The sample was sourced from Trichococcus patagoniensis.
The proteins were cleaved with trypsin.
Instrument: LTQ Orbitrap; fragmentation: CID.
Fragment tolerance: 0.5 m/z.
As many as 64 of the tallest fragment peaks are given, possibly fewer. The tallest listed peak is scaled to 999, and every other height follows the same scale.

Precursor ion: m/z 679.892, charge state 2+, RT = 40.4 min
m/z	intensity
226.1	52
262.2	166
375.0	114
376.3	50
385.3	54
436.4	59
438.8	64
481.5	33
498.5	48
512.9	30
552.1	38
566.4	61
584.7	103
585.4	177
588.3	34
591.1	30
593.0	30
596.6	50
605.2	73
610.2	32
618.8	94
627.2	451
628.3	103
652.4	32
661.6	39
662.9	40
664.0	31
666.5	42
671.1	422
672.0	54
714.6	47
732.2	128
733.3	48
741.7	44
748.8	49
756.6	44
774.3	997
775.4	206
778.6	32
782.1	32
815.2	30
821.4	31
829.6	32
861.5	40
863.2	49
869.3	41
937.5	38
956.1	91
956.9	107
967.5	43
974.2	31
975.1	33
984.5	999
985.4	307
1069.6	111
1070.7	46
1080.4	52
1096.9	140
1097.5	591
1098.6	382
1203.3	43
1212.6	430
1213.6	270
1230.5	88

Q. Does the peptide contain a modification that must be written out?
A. None.

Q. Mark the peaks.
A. 262.2 = y2, 375.0 = y3, 385.3 = b3, 585.4 = y5, 610.2 = b5-NH3, 627.2 = b5, 628.3 = b5 13C, 671.1 = precursor-H2O++, 732.2 = y6, 733.3 = y6 13C, 774.3 = b6, 775.4 = b6 13C, 861.5 = y7, 967.5 = b8-NH3, 984.5 = b8, 985.4 = b8 13C, 1069.6 = a9, 1097.5 = b9, 1098.6 = b9 13C, 1212.6 = b10, 1213.6 = b10 13C

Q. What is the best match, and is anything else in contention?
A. RVEIEFPILDK
Assignment confidence: 99%

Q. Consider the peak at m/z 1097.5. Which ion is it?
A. The peak at m/z 1097.5 is b9: the first 9 residues (RVEIEFPIL), charge 1+.

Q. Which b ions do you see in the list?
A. b3, b5, b6, b8, b9 and b10.

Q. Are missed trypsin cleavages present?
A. 1 left uncut: after R1.

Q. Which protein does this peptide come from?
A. Polyphosphate kinase (ppk, A0A2T5IBN3), residues 629 to 639.